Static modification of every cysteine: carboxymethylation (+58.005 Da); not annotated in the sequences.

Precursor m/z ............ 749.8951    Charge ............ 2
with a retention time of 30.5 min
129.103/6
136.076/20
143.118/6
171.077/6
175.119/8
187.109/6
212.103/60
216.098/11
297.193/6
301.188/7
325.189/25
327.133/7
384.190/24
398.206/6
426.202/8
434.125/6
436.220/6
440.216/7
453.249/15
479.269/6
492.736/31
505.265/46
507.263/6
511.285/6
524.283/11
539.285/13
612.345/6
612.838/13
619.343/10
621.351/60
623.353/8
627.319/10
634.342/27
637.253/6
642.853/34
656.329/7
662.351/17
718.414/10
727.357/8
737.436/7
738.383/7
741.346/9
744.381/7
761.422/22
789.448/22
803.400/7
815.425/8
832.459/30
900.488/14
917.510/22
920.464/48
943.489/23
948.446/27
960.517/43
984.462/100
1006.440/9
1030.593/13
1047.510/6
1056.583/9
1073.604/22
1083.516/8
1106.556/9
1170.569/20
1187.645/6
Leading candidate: VDPNIQAVR(cit)TQEK, 90%
Mods: citrullination on R9
Elemental formula: C63H107N19O23
Theoretical neutral mass: 1497.7787 Da
Error: -2.0 ppm
Cleavages seen: 8 of 12
Order not fixed by the main ion series: V1-D2, T10-K13
Peak assignments:
- 129.103: y1-H2O
- 187.109: a2
- 325.189: PNI internal
- 327.133: DPN internal
- 398.206: a4
- 426.202: b4
- 440.216: DPNI internal
- 453.249: PNIQ internal
- 505.265: y4
- 524.283: PNIQA internal
- 539.285: b5
- 623.353: PNIQAV internal
- 634.342: y11-NH3^2
- 642.853: y11^2
- 662.351: y5
- 738.383: b7
- 761.422: y6
- 815.425: y7-NH3
- 832.459: y7
- 943.489: y8-NH3
- 960.517: y8
- 1056.583: y9-NH3
- 1073.604: y9
- 1187.645: y10

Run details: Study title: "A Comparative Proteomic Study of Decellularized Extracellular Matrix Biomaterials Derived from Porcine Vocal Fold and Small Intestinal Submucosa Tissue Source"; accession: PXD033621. Sample source (organism): Sus scrofa. Sample conditions: material: vocal fold; treatment: decellularized. Digestion protease: trypsin. Which instrument? Orbitrap Fusion.